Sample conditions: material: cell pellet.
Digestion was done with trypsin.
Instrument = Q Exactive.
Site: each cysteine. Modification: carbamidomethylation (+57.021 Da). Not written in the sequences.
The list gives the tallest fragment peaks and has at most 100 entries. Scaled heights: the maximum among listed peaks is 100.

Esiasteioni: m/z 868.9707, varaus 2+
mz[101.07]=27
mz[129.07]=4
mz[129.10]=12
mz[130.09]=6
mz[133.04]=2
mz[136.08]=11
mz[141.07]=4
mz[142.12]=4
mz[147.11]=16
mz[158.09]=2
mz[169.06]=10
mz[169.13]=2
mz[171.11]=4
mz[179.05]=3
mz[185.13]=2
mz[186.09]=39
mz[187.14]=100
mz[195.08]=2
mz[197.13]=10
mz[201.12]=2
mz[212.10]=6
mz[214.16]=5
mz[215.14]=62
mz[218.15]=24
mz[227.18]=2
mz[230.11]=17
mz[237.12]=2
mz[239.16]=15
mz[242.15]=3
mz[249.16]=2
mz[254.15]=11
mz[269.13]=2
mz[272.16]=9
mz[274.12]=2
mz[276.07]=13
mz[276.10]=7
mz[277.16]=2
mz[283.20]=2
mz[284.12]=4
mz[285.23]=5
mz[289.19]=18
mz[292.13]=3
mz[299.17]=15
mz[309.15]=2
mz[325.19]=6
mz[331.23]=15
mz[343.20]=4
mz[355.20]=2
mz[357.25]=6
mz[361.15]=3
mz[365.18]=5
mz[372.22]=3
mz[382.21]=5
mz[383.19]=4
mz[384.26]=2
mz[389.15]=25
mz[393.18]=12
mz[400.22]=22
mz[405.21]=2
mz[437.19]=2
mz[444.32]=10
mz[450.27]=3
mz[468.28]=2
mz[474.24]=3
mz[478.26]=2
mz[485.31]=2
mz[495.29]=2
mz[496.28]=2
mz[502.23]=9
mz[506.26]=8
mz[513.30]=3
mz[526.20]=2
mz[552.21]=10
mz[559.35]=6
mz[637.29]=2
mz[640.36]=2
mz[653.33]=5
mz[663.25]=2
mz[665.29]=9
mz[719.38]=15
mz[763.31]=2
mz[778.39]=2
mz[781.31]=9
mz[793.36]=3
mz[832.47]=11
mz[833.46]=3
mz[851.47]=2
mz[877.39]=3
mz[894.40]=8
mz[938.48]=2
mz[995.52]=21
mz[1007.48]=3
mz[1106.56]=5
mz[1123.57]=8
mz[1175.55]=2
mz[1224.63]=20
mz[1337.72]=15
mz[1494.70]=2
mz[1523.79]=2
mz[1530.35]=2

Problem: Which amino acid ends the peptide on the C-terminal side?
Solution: That is lysine (K).

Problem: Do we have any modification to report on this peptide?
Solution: No, none to report.

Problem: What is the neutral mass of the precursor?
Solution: (m/z − 1.00728) × 2 = 1735.927 Da.

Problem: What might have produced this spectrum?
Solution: {"TLGQITQYLCDIIAK": "99%"}

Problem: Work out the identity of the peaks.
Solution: 187.14 [a2], 215.14 [b2], 186.09 [int(GQ)], 101.07 [Q immonium], 389.15 [int(LCD)], 218.15 [y2], 400.22 [b4], 995.52 [y8], 1224.63 [y10], 230.11 [int(TQ)], 147.11 [y1], 1337.72 [y11], 299.17 [int(LGQ)], 719.38 [y6], 331.23 [y3], 276.07 [int(CD)], 129.10 [y1-H2O], 393.18 [int(TQY)], 254.15 [b3-H2O], 136.08 [Y immonium], 832.47 [y7], 552.21 [int(YLCD)], 197.13 [b2-H2O], 444.32 [y4], 272.16 [b3], 502.23 [int(LCDI)], 506.26 [int(ITQY)], 212.10 [int(TQ-H2O)], 559.35 [y5], 130.09 [y1-NH3], 325.19 [int(QIT-H2O)], 382.21 [b4-H2O], 1106.56 [y9-NH3], 214.16 [int(QI-CO)], 383.19 [b4-NH3], 171.11 [int(LG)], 343.20 [int(QIT)], 242.15 [int(QI)], 372.22 [a4], 513.30 [b5], 292.13 [int(QY)], 249.16 [int(YL-CO)], 274.12 [int(LC)], 201.12 [y2-NH3], 495.29 [b5-H2O], 405.21 [int(QYL)], 485.31 [a5], 277.16 [int(YL)], 437.19 [int(YLC)], 133.04 [C(cam) immonium], 185.13 [int(IA)], 158.09 [int(GQ-CO)], 496.28 [b5-NH3], 227.18 [int(II)]